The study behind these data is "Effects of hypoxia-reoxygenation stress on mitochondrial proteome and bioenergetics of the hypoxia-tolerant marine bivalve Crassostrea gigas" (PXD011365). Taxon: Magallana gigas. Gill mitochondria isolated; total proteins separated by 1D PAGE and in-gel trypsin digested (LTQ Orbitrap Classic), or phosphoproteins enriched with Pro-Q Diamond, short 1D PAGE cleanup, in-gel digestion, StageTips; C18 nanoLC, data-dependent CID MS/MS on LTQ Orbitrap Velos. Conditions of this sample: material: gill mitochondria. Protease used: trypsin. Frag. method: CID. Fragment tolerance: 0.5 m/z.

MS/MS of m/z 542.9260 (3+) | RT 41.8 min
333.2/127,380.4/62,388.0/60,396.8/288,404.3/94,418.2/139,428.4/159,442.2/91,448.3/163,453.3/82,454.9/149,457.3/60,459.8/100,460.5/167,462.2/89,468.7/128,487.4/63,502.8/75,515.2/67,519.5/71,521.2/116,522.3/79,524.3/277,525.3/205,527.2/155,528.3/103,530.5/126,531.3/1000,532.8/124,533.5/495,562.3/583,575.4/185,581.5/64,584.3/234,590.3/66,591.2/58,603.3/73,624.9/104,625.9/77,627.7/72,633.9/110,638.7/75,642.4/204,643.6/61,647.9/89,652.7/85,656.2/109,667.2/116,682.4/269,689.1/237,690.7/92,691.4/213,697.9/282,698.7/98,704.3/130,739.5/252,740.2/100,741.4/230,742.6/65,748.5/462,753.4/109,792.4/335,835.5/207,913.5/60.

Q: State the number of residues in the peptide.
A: 14 residues in total.

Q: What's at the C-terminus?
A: Arginine, symbol R.

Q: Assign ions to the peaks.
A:
ion	m/z
y(3) +SAR	333.2
y(4) +D	448.3
y(5) +N	562.3
y(7) +TE	792.4
y(7)++	396.8
y(8)++ +M	462.2
y(10)++ +PF	584.3
y(11)++ +V	633.9
y(12)++ +K	697.9
y(13)++ +T	748.5
b(6)	704.3
b(7) +M	835.5
b(7)++	418.2
b(8)++ +T	468.7
b(9)++ +E	533.5
b(10)++ +N	590.3
b(11)++ +D	647.9
b(4)-H2O	442.2
b(10)-H2O++	581.5
y(6) or b(12)++	691.4

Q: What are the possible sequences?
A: MTKVPFMTENDSAR
Estimated probability: 99%

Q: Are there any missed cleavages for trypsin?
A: The enzyme failed to cut after K3, giving a count of 1.